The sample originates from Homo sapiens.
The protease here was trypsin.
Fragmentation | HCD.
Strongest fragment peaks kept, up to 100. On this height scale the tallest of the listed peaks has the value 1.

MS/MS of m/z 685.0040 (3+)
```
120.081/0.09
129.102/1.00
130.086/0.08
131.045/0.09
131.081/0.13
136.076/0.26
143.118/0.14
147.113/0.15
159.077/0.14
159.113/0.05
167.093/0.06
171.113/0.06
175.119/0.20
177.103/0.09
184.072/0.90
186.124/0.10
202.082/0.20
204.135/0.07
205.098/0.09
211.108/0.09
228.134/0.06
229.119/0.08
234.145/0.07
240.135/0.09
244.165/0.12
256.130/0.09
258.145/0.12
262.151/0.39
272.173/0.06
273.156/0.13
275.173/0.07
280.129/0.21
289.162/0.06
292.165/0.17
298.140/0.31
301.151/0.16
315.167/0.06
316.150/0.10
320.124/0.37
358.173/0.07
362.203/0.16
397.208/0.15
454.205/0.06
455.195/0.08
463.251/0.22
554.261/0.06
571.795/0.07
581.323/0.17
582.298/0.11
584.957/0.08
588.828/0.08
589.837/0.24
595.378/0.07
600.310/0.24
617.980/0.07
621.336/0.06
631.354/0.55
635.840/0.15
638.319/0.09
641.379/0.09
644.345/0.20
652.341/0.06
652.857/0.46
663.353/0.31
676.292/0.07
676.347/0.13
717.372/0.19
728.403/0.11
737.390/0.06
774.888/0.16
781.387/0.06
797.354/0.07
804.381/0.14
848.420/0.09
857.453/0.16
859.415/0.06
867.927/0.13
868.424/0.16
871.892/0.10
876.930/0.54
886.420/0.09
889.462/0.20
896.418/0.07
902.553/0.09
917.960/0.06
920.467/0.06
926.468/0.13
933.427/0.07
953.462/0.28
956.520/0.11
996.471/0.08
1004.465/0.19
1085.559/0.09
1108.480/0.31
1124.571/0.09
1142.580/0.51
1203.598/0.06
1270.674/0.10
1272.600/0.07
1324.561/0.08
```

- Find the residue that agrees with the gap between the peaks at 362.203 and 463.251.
  Gap of 101.048 observed, consistent with residue mass 101.048 for threonine (T).

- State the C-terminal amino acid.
  Lysine [K].

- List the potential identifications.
  (carb)-SAVGFDYKGEVEKHTSQK, 0.99

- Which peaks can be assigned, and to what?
  129.102 = y1-H2O, 184.072 = b2-H2O, 876.930 = y15++, 1142.580 = y10, 320.124 = int(GFD), 136.076 = Y immonium, 600.310 = y5, 463.251 = y4, 202.082 = b2, 717.372 = y12++, 301.151 = b3, 774.888 = y13++, 868.424 = y15-NH3++, 362.203 = y3, 857.453 = y7, 635.840 = y11++, 147.113 = y1, 867.927 = y15-H2O++, 926.468 = y16++, 273.156 = a3, 258.145 = y2-NH3, 582.298 = y5-H2O, 728.403 = y6, 956.520 = y8, 1270.674 = y11, 131.045 = b1, 120.081 = F immonium, 1124.571 = y10-H2O, 1085.559 = y9, 848.420 = y14++, 584.957 = y15+++, 130.086 = y1-NH3, 571.795 = y10++, 617.980 = y16+++, 358.173 = b4, 275.173 = y2, 917.960 = y16-NH3++, 454.205 = int(HTSQ), 228.134 = int(AVG), 554.261 = int(FDYK), 315.167 = int(KGE)